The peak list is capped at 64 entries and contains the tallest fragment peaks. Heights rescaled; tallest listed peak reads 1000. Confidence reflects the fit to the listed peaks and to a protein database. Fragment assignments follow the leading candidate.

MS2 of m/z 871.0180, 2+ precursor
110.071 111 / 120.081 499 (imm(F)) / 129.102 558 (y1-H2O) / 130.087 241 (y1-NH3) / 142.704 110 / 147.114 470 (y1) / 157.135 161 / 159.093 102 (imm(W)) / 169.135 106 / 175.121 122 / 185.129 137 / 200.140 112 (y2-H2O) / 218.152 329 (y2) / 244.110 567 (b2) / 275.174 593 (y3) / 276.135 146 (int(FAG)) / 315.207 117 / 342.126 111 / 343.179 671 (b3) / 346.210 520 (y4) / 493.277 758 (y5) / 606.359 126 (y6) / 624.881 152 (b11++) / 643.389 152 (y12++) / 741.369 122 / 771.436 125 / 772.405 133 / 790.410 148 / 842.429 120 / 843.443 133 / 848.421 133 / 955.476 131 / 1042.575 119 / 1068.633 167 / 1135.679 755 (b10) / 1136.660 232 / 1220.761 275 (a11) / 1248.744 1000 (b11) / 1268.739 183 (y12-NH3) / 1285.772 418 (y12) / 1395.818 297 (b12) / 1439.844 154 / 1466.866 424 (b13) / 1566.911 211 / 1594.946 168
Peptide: GWVLPVRDVLIFAGAK
Est. probability: 0.99
Molecular formula: C84H133N21O19; Calculated mass: 1740.0087 Da; Matched intensity: 75%; Protein: Formate--tetrahydrofolate ligase (fhs, A0A1M6DXT7); Residues: 534-549; Measured neutral mass: 1740.021 Da; Residues the ladder does not order: G1-W2, P5-L10

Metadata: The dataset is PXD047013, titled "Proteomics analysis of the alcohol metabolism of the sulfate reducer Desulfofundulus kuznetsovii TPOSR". This sample is of Desulfofundulus sp. TPOSR origin. Experimental condition: strain: TPOSR (DSM 110707); genome: GCF_011393055.1; material: cells; treatment: lactate (20 mM) as electron donor; time: mid-exponential phase. Digested with trypsin. Which instrument and fragmentation? Orbitrap Exploris 480 and HCD.